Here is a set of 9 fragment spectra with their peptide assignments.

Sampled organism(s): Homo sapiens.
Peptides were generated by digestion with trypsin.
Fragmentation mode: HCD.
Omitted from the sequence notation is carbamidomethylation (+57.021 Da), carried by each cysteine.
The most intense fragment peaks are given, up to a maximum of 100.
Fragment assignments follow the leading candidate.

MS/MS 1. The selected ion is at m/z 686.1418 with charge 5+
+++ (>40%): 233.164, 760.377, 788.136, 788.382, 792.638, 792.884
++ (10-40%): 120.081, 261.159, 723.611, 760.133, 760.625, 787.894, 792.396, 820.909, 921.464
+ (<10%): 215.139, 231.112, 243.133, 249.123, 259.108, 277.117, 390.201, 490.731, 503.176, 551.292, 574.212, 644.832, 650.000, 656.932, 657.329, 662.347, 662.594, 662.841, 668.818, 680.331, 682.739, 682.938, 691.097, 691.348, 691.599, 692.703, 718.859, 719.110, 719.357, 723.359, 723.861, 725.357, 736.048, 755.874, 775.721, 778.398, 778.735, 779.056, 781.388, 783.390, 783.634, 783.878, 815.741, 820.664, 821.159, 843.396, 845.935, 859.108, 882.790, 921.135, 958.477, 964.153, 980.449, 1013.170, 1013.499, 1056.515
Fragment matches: 551.292: y4 | 680.331: y5 | 843.396: y6 | 980.449: y7 | 490.731: y7++ | 668.818: y10++ | 725.357: y11++ | 845.935: y13++ | 650.000: y15+++ | 692.703: y16+++ | 778.398: y18+++ | 859.108: y20+++ | 882.790: y21+++ | 921.135: y22+++ | 964.153: y23+++ | 1013.170: y24+++ | 261.159: b2 | 390.201: b3 | 233.164: a2 | 682.739: parent-NH3^5 | 120.081: Imm-F | 682.938: parent-NH3^5 13C | 778.735: y18+++ 13C | 921.464: y22+++ 13C | 1013.499: y24+++ 13C
Leading candidate: FIEFEDALEQEKKELQIQVEHYEFQTR (99%)

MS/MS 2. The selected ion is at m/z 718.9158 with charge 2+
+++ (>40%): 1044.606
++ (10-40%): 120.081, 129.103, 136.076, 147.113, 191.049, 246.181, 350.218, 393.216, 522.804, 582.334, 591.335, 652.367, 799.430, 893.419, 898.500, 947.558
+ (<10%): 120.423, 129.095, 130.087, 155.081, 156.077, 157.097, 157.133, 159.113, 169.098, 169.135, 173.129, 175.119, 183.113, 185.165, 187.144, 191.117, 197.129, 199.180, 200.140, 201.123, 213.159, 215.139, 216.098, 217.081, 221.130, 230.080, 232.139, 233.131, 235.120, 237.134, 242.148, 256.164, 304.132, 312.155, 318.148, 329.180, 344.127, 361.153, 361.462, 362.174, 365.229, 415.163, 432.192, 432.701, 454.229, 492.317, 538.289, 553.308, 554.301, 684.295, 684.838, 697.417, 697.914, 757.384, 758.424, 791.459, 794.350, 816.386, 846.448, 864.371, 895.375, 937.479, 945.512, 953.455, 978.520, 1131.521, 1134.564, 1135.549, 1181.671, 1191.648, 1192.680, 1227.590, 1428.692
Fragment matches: 147.113: y1 | 246.181: y2 | 492.317: y4 | 791.459: y7 | 947.558: y9 | 1044.606: y10 | 1181.671: y11 | 591.335: y11++ | 157.097: b1 | 256.164: b2 | 846.448: b8 | 945.512: b9 | 522.804: b10++ | 1191.648: b11 | 130.087: y1-NH3 | 582.334: y11-H2O++ | 129.103: a1 | 365.229: a3 | 155.081: int(PG) | 235.120: int(HP) | 237.134: int(VH) | 454.229: int(PGVAE) | 120.081: Imm-F
Leading candidate: [Carbamyl]-LVHPGVAEVVFVK (99%)

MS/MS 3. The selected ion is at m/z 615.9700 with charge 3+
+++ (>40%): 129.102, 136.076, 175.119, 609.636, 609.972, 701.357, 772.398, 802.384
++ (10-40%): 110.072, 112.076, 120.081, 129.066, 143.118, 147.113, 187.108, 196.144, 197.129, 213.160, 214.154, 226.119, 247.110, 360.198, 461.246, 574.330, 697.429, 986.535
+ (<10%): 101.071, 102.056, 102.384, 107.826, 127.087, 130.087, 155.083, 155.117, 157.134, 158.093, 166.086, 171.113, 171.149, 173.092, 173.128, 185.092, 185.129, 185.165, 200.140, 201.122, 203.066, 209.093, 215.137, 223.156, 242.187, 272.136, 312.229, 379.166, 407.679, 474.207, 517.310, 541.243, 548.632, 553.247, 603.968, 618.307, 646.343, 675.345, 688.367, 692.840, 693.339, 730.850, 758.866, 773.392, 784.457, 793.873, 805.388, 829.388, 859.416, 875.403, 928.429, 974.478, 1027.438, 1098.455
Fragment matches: 175.119: y1 | 360.198: y3 | 461.246: y4 | 574.330: y5 | 688.367: y6 | 701.357: y12++ | 758.866: y13++ | 802.384: y14++ | 158.093: y1-NH3 | 272.136: y2-NH3 | 692.840: y12-NH3++ | 793.873: y14-NH3++ | 1027.438: b9-H2O | 102.056: a1 | 215.137: a2 | 693.339: y12-NH3++ 13C
Leading candidate: Q[Deamidated]ISDGEREELNLTANR (90%); or QISDGEREELNLTANR with an M+1 precursor (10%)

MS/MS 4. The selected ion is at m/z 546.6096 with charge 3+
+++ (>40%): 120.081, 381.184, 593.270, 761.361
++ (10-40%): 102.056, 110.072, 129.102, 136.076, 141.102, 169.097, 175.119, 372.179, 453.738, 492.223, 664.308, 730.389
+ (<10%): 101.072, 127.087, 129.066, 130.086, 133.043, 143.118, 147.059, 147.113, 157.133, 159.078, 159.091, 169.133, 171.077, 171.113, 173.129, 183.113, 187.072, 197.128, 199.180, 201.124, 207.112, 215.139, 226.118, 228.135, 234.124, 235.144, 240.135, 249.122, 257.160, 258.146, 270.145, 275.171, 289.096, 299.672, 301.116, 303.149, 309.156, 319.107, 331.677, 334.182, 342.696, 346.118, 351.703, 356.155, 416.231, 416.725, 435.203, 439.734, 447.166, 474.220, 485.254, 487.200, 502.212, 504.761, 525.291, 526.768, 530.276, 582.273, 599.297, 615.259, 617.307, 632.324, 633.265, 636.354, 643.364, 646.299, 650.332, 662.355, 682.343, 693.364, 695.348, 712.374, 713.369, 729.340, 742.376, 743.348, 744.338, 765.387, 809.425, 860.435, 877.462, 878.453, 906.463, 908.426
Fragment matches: 147.113: y1 | 275.171: y2 | 435.203: y3 | 492.223: y4 | 593.270: y5 | 664.308: y6 | 761.361: y7 | 381.184: y7++ | 908.426: y8 | 303.149: b2 | 416.231: b3 | 530.276: b4 | 643.364: b5 | 730.389: b6 | 877.462: b7 | 129.102: y1-H2O | 130.086: y1-NH3 | 257.160: y2-H2O | 258.146: y2-NH3 | 646.299: y6-H2O | 743.348: y7-H2O | 744.338: y7-NH3 | 372.179: y7-H2O++ | 712.374: b6-H2O | 713.369: b6-NH3 | 860.435: b7-NH3 | 147.059: a1 | 141.102: int(PA-CO) | 159.078: int(TG) | 169.097: int(PA) | 173.129: int(IS-CO) | 183.113: int(IS-H2O) | 201.124: int(IS) | 228.135: int(LN) | 270.145: int(PAT) | 289.096: int(CQ) | 319.107: int(TGC) | 346.118: int(GCQ) | 447.166: int(TGCQ) | 487.200: int(PATGC) | 615.259: int(PATGCQ) | 101.072: Imm-Q | 120.081: Imm-F | 133.043: Imm-C(cam)
Leading candidate: [Carbamyl]-MKLNISFPATGCQK (99%)

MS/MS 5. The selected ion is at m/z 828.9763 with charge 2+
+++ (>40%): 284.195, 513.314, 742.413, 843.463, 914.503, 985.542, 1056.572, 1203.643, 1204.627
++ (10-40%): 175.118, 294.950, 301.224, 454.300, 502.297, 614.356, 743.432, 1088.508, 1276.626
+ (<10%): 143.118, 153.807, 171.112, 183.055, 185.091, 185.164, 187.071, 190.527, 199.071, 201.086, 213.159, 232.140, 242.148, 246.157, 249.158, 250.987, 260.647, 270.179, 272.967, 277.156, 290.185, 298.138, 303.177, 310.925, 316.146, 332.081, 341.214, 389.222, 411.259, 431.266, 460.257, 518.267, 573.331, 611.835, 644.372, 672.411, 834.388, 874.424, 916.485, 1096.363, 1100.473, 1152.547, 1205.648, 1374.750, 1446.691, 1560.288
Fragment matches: 175.118: y1 | 232.140: y2 | 303.177: y3 | 513.314: y5 | 614.356: y6 | 742.413: y8 | 843.463: y9 | 914.503: y10 | 985.542: y11 | 1056.572: y12 | 1203.643: y13 | 171.112: b2 | 284.195: b3 | 454.300: b4 | 672.411: b6 | 743.432: b7 | 143.118: a2 | 185.164: int(VL-CO) | 213.159: int(VL) | 242.148: int(IAG) | 431.266: int(LK[Acetyl]F) | 460.257: int(K[Acetyl]FAA) | 502.297: int(LK[Acetyl]FA)
Leading candidate: AVLK[Acetyl]FAAATGATPIAGR (85%); or [Acetyl]-AVLKFAAATGATPIAGR (15%)

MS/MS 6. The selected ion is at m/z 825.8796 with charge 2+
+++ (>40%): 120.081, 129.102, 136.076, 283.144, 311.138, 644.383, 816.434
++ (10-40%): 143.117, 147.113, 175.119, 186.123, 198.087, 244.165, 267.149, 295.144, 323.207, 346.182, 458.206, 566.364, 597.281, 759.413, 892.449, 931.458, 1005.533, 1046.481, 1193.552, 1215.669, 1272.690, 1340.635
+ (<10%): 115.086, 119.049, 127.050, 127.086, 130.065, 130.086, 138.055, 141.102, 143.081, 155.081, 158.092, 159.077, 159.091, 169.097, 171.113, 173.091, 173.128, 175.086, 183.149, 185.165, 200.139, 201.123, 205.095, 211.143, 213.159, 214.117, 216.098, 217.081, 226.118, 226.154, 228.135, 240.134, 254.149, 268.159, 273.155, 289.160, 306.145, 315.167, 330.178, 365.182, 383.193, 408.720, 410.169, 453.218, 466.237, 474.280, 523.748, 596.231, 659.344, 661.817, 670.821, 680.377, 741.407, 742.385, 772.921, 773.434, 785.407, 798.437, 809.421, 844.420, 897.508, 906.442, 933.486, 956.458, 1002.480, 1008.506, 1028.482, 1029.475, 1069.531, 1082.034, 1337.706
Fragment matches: 175.119: y1 | 289.160: y2 | 346.182: y3 | 474.280: y4 | 644.383: y6 | 759.413: y7 | 816.434: y8 | 408.720: y8++ | 931.458: y9 | 466.237: y9++ | 1046.481: y10 | 523.748: y10++ | 1193.552: y11 | 597.281: y11++ | 1340.635: y12 | 670.821: y12++ | 311.138: b2 | 458.206: b3 | 158.092: y1-NH3 | 742.385: y7-NH3 | 1028.482: y10-H2O | 1029.475: y10-NH3 | 661.817: y12-H2O++ | 283.144: a2 | 143.117: int(GL-CO) | 171.113: int(GL) | 186.123: int(KG) | 267.149: int(FF-CO) | 295.144: int(FF) | 410.169: int(FFD) | 120.081: Imm-F | 136.076: Imm-Y
Leading candidate: YFFFDDGN[Deamidated]GLKGNR (99%)

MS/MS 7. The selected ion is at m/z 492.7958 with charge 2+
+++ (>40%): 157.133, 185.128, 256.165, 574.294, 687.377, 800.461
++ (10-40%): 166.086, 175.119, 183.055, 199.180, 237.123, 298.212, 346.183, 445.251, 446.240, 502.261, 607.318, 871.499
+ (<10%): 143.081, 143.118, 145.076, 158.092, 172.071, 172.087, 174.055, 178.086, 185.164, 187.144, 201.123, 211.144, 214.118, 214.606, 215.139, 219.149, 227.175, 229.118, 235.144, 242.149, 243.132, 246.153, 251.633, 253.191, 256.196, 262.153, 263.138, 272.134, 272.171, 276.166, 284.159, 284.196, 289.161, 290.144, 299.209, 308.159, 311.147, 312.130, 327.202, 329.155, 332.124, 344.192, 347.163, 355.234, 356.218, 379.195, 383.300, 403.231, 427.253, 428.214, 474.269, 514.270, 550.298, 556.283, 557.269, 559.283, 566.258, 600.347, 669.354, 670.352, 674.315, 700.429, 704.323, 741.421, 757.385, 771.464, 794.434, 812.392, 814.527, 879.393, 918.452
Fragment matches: 175.119: y1 | 289.161: y2 | 346.183: y3 | 445.251: y4 | 574.294: y5 | 687.377: y6 | 344.192: y6++ | 800.461: y7 | 871.499: y8 | 185.128: b2 | 298.212: b3 | 158.092: y1-NH3 | 272.134: y2-NH3 | 329.155: y3-NH3 | 557.269: y5-NH3 | 670.352: y6-NH3 | 157.133: a2 | 172.071: int(GN) | 199.180: int(IL-CO) | 201.123: int(Q[Deamidated]V-CO) | 215.139: int(LQ[Deamidated]-CO) | 227.175: int(IL) | 229.118: int(Q[Deamidated]V) | 243.132: int(LQ[Deamidated]) | 356.218: int(ILQ[Deamidated]) | 427.253: int(AILQ[Deamidated])
Leading candidate: LAILQ[Deamidated]VGNR (99%)

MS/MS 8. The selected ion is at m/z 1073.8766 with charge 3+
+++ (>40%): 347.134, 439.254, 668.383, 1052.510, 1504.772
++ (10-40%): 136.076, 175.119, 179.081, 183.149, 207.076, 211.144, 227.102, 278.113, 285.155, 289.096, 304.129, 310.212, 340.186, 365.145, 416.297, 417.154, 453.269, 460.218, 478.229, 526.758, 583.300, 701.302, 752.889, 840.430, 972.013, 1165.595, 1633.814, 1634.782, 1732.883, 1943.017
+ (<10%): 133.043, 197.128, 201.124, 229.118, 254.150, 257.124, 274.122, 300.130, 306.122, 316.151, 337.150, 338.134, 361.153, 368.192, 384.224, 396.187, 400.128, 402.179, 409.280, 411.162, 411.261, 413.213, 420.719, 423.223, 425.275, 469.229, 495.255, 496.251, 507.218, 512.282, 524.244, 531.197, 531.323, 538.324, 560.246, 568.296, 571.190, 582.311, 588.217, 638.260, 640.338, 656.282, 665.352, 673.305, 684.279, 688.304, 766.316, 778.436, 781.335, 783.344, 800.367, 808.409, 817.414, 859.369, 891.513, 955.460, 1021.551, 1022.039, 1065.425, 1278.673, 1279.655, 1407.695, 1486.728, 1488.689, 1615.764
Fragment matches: 175.119: y1 | 416.297: y3 | 531.323: y4 | 668.383: y5 | 840.430: y7 | 420.719: y7++ | 955.460: y8 | 1052.510: y9 | 526.758: y9++ | 1165.595: y10 | 583.300: y10++ | 1278.673: y11 | 1504.772: y13 | 752.889: y13++ | 1633.814: y14 | 817.414: y14++ | 1732.883: y15 | 1943.017: y17 | 972.013: y17++ | 1021.551: y18++ | 207.076: b1 | 278.113: b2 | 365.145: b3 | 478.229: b4 | 638.260: b5 | 766.316: b6 | 469.229: y8-H2O++ | 808.409: y14-H2O++ | 347.134: b3-H2O | 460.218: b4-H2O | 179.081: a1 | 337.150: a3 | 183.149: int(PI-CO) | 197.128: int(VP) | 201.124: int(SI) | 211.144: int(PI) | 227.102: int(EP) | 229.118: int(VE) | 257.124: int(QQ) | 274.122: int(IC) | 285.155: int(NGI) | 289.096: int(CQ) | 300.130: int(QNG) | 310.212: int(IVP) | 340.186: int(PEI) | 361.153: int(SIC) | 384.224: int(NGIV) | 402.179: int(ICQ) | 409.280: int(VPIV) | 413.213: int(QNGI) | 417.154: int(CQQ) | 439.254: int(PIVE) | 453.269: int(PEIL) | 531.197: int(CQQN) | 665.352: int(PIVEPE) | 133.043: Imm-C(cam) | 136.076: Imm-Y
Leading candidate: [Carbamyl]-YASICQQNGIVPIVEPEILPDGDHDLKR (99%)

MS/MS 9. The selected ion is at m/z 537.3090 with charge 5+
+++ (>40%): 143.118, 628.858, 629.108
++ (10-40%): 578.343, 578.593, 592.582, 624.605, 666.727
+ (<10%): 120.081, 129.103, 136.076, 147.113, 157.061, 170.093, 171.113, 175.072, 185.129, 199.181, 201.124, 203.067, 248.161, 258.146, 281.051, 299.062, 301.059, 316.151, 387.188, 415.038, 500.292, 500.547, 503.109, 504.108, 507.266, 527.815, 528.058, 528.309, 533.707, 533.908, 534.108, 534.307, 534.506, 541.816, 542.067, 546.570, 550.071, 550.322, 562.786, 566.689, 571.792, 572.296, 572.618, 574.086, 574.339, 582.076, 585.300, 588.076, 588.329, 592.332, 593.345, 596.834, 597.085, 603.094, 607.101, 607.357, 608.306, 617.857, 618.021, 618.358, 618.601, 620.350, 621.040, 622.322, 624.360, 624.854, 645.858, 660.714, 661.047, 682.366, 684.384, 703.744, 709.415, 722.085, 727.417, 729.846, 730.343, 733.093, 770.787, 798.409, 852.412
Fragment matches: 147.113: y1 | 566.689: y14+++ | 621.040: y15+++ | 666.727: y16+++ | 709.415: y17+++ | 733.093: y18+++ | 770.787: y19+++ | 171.113: b2 | 258.146: b3 | 129.103: y1-H2O | 143.118: a2 | 533.707: parent-H2O^5 | 533.908: parent-NH3^5 | 316.151: int(ISD) | 387.188: int(SDLA) | 136.076: Imm-Y | 534.108: parent-NH3^5 13C | 534.307: parent-NH3^5 13C2 | 534.506: parent-NH3^5 13C3
Leading candidate: GISDLAQHYLMRANITAIRRVRK (90%)